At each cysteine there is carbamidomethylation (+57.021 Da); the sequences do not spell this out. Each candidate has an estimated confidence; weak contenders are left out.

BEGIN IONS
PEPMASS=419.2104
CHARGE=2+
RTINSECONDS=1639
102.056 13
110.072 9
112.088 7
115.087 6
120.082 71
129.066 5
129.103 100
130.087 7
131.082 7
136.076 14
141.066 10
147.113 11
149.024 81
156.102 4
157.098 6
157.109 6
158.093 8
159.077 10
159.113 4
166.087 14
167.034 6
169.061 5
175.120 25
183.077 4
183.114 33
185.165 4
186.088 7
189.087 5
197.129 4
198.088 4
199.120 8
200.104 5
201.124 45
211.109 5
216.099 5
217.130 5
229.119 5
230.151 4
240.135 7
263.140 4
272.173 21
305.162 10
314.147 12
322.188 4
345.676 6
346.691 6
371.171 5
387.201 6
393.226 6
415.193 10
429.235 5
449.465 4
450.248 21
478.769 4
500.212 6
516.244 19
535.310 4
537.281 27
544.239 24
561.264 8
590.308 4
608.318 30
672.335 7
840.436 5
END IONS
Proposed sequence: QGQTEKF
Posterior probability: 0.60
Lower-ranked matches: none in contention
What each peak is:
m/z 102.056: immonium E
m/z 120.082: immonium F
m/z 158.093: a2
m/z 166.087: y1
m/z 169.061: b2-NH3
m/z 186.088: b2
m/z 314.147: b3
m/z 387.201: a4
m/z 415.193: b4
m/z 516.244: a5
m/z 544.239: b5
m/z 672.335: b6

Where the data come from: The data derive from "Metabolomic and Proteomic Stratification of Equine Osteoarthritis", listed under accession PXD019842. Sample from Equus caballus. Proteins were digested with trypsin. MS used: Q Exactive.